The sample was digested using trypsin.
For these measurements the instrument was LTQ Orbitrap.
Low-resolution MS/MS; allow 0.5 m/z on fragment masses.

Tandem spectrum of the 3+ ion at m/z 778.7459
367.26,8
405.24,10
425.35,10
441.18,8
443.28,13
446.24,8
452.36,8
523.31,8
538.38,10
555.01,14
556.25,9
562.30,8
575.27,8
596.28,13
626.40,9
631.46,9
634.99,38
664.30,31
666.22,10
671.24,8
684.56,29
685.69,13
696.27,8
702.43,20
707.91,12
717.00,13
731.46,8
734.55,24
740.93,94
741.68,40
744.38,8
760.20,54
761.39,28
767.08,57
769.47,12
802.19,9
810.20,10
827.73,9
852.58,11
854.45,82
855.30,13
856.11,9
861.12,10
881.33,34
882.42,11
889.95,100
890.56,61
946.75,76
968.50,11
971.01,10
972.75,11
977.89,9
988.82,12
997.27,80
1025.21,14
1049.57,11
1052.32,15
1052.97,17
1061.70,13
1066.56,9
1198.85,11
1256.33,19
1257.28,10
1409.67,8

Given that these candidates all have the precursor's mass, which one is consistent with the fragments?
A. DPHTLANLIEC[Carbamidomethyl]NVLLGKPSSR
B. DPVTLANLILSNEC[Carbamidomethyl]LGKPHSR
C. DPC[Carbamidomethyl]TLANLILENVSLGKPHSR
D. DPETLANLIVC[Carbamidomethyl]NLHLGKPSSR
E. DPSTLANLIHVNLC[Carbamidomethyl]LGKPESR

The answer is D, DPETLANLIVC[Carbamidomethyl]NLHLGKPSSR.

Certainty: 99%
What each peak is: 446.24 y(4), 631.46 y(6), 744.38 y(7), 441.18 y(8) 2+, 555.01 y(10) 2+, 634.99 y(11) 2+, 684.56 y(12) 2+, 740.93 y(13) 2+, 889.95 y(16) 2+, 946.75 y(17) 2+, 997.27 y(18) 2+, 1061.70 y(19) 2+, 443.28 b(4), 1066.56 b(10), 671.24 b(12) 2+, 852.58 b(15) 2+, 854.45 b(8) or y(15) 2+, 881.33 y(8) or b(16) 2+